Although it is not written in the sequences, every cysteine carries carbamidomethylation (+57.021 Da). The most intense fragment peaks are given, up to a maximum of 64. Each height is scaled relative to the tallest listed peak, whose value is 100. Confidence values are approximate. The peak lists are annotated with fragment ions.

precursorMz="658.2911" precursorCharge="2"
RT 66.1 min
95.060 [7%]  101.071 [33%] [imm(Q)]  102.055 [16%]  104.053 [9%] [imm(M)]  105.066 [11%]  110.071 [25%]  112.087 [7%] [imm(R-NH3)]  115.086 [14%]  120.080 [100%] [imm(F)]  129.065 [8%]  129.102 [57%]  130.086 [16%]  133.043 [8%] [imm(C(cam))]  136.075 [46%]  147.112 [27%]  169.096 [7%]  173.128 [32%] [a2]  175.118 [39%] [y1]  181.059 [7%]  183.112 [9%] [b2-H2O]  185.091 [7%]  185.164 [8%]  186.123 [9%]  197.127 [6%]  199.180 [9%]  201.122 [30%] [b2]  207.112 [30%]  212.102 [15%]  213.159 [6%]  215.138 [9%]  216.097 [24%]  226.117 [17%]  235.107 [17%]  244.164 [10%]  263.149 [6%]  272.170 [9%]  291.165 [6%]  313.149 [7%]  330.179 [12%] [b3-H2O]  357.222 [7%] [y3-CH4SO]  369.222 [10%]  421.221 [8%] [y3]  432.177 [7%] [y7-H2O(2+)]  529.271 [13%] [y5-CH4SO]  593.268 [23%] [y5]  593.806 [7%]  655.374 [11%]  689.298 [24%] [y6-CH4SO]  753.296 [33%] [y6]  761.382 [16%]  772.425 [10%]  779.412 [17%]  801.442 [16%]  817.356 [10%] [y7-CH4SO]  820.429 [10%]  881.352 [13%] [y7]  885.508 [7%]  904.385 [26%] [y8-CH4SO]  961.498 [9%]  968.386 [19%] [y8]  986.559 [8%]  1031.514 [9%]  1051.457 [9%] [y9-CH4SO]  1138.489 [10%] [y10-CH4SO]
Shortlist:
1) ISFSQCGDVM[+15.9949]R | 0.99
Formula: C53H86N16O19S2
Monoisotopic mass: 1314.5697 Da
Error: -1.5 ppm
Intensity explained: 46%
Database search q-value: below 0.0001
From protein: EF-hand domain-containing protein (zgc:153867, A0A671X442)
Position in protein: 85-95
Measured neutral mass: 1314.568 Da
Order not shown by the fragments: I1-S2, G7-D8, V9-M10

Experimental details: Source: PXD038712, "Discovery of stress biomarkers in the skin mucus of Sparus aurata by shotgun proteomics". Sample from Sparus aurata. Experimental condition: material: skin mucus; treatment: hypoxia. The sample was digested using trypsin. Tandem mass spectra were obtained on Q Exactive.